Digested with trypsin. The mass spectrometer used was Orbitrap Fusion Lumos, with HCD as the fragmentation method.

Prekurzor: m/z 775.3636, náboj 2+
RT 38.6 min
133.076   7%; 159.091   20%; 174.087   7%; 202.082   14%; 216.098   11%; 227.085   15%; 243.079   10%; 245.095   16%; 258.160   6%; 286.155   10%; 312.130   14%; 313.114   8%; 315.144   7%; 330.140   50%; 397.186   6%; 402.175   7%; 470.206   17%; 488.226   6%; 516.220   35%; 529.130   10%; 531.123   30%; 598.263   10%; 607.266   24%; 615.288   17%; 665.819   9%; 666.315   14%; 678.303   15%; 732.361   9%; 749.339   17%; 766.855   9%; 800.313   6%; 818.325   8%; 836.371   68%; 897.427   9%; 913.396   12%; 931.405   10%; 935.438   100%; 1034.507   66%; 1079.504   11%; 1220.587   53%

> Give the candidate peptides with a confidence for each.
NSQWVVSAAHC(cam)YK (99%)

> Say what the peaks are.
159.09: W immonium, 174.09: a2, 202.08: b2, 216.10: int SQ, 258.16: int WV-CO, 286.16: int WV, 312.13: b3-H2O, 313.11: b3-NH3, 315.14: int QW, 330.14: b3, 402.18: int SQW, 470.21: y3, 488.23: a4, 516.22: b4, 598.26: b5-NH3, 607.27: y4, 615.29: b5, 665.82: y11-H2O++, 666.32: y11-NH3++, 678.30: y5, 749.34: y6, 766.86: prec-NH3++, 836.37: y7, 935.44: y8, 1034.51: y9, 1220.59: y10

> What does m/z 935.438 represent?
The identity of the m/z 935.438 peak is y8: the last 8 residues (VSAAHCYK), charge 1+.

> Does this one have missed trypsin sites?
There are none.

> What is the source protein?
Serine protease 1 (PRSS1, P00760, Bos taurus), residues 54 to 66 (not unique: other genes encoding it, 1).